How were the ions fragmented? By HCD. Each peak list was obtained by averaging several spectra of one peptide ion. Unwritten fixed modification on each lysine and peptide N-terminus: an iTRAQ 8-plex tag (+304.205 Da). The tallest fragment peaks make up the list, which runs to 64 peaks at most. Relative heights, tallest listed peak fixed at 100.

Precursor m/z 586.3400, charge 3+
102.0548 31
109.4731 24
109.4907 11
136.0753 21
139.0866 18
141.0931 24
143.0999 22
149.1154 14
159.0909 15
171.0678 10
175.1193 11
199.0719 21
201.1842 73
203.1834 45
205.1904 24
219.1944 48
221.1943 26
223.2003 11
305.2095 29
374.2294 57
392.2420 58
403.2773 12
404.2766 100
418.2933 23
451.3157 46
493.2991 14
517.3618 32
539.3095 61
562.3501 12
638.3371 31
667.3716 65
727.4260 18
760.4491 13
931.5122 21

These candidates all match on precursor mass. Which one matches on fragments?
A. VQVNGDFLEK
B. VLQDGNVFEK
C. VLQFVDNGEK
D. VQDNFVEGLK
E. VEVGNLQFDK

Best fit: B

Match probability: 99%
Fragment ions:
404.2766 b1
451.3157 y1
517.3618 b2
102.0548 Imm-E
305.2095 intact tag
931.5122 b6
727.4260 y3
760.4491 b4
562.3501 y2-H2O